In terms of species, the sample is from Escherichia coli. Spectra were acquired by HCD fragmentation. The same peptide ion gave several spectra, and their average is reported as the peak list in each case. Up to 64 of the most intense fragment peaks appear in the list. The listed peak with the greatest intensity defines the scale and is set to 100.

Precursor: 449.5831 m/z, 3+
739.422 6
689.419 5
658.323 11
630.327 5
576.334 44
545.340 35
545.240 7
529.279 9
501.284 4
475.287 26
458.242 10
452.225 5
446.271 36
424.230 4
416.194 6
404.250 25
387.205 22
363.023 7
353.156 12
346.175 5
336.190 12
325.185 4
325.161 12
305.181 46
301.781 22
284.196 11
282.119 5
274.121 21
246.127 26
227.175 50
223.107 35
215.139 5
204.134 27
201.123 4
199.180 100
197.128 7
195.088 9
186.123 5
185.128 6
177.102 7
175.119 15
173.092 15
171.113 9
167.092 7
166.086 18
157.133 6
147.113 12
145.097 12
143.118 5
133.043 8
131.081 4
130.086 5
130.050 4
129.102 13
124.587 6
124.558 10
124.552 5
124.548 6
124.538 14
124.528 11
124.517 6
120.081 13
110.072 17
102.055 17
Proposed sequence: C(+57.02)LLAAEITAVTGK
How sure: 99%
Bond coverage: 11 of 12 | Residues whose order the peaks leave open: C1-L2
Labelled peaks: 102.055 is imm(E), 129.102 is y(1)-H2O, 130.086 is y(1)-NH3, 133.043 is a(1), 147.113 is y(1), 186.123 is y(2)-H2O, 204.134 is y(2), 246.127 is a(2), 274.121 is b(2), 305.181 is y(3), 387.205 is b(3), 404.250 is y(4), 458.242 is b(4), 475.287 is y(5), 501.284 is a(5), 529.279 is b(5), 576.334 is y(6), 630.327 is a(6), 658.323 is b(6), 689.419 is y(7)